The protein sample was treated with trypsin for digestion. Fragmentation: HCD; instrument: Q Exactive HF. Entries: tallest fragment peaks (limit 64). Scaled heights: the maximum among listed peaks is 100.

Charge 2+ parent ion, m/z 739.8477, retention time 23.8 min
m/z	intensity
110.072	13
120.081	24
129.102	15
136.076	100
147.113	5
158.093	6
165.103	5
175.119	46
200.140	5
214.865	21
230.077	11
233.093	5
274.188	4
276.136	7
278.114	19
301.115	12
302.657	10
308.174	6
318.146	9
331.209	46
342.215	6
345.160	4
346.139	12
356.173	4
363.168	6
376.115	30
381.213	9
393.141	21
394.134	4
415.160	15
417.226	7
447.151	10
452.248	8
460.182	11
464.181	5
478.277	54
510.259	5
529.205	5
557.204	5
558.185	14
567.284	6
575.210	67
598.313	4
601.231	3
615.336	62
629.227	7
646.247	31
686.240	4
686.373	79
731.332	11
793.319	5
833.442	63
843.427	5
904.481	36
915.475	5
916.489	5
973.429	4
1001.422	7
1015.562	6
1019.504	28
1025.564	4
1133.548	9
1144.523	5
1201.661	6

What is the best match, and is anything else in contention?
(-17.03)-QAYNDAFAHFGVR
How sure: firm, 99%
Alternatives: -

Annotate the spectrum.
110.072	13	Imm-H
120.081	24	Imm-F
129.102	15	n/a
136.076	100	Imm-Y
147.113	5	n/a
158.093	6	y1-NH3
165.103	5	n/a
175.119	46	y1
200.140	5	n/a
214.865	21	n/a
230.077	11	internal-ND
233.093	5	n/a
274.188	4	y2
276.136	7	n/a
278.114	19	internal-YN
301.115	12	internal-NDA
302.657	10	n/a
308.174	6	n/a
318.146	9	a3
331.209	46	y3
342.215	6	n/a
345.160	4	n/a
346.139	12	b3
356.173	4	internal-FAH
363.168	6	n/a
376.115	30	n/a
381.213	9	n/a
393.141	21	internal-YND
394.134	4	n/a
415.160	15	n/a
417.226	7	y7^2
447.151	10	n/a
452.248	8	n/a
460.182	11	b4
464.181	5	internal-AYND
478.277	54	y4
510.259	5	y9^2
529.205	5	n/a
557.204	5	b5-H2O
558.185	14	b5-NH3
567.284	6	y10^2
575.210	67	b5
598.313	4	y5-NH3
601.231	3	n/a
615.336	62	y5
629.227	7	b6-NH3
646.247	31	b6
686.240	4	n/a
686.373	79	y6
731.332	11	precursor-NH3^2
793.319	5	b7
833.442	63	y7
843.427	5	n/a
904.481	36	y8
915.475	5	n/a
916.489	5	n/a
973.429	4	n/a
1001.422	7	n/a
1015.562	6	n/a
1019.504	28	y9
1025.564	4	n/a
1133.548	9	y10
1144.523	5	n/a
1201.661	6	n/a

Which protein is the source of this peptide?
Haloacid dehalogenase-like hydrolase domain-containing protein (LOC100823594, A0A2K2D206), residues 84 to 96.